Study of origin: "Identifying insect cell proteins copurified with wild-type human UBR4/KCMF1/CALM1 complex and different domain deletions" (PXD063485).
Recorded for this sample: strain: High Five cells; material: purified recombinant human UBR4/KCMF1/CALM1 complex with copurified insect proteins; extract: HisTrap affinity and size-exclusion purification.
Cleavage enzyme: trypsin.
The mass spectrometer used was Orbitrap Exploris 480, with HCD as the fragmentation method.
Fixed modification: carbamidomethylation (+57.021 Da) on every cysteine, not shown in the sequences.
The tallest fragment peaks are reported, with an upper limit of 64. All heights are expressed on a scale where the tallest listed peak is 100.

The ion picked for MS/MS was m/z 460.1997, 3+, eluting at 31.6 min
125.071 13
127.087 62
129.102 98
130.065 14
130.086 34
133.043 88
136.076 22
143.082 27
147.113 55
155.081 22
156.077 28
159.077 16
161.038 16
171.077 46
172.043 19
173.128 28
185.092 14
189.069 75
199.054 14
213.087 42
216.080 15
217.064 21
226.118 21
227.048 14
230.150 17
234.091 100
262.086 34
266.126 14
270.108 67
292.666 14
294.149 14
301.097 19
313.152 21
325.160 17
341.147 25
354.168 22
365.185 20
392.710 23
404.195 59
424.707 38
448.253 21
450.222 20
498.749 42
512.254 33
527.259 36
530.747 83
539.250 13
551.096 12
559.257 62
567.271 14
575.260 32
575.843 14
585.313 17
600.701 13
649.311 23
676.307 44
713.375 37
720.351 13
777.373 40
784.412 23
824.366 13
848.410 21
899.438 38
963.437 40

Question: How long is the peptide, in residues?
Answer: Number of residues: 13.

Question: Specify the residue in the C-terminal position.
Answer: K (lysine).

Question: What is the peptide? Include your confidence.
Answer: CTGPDAGAHFAM(ox)K
Conf.: secure, 99%

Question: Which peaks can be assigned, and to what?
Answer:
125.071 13 ?
127.087 62 ?
129.102 98 y1-H2O
130.065 14 ?
130.086 34 y1-NH3
133.043 88 a1
136.076 22 ?
143.082 27 ?
147.113 55 y1
155.081 22 ?
156.077 28 ?
159.077 16 ?
161.038 16 ?
171.077 46 ?
172.043 19 ?
173.128 28 ?
185.092 14 ?
189.069 75 ?
199.054 14 ?
213.087 42 ?
216.080 15 ?
217.064 21 ?
226.118 21 ?
227.048 14 ?
230.150 17 y2-CH4SO
234.091 100 a2
262.086 34 b2
266.126 14 int GAH
270.108 67 int GPD
292.666 14 ?
294.149 14 y2
301.097 19 b3-H2O
313.152 21 ?
325.160 17 y5²⁺
341.147 25 int GPDA
354.168 22 y10³⁺
365.185 20 y3
392.710 23 y8-CH4SO²⁺
404.195 59 ?
424.707 38 y8²⁺
448.253 21 y4-CH4SO
450.222 20 ?
498.749 42 y10-CH4SO²⁺
512.254 33 y4
527.259 36 y11-CH4SO²⁺
530.747 83 y10²⁺
539.250 13 ?
551.096 12 ?
559.257 62 y11²⁺
567.271 14 ?
575.260 32 ?
575.843 14 ?
585.313 17 y5-CH4SO
600.701 13 ?
649.311 23 y5
676.307 44 ?
713.375 37 y7-CH4SO
720.351 13 y6
777.373 40 y7
784.412 23 y8-CH4SO
824.366 13 ?
848.410 21 y8
899.438 38 y9-CH4SO
963.437 40 y9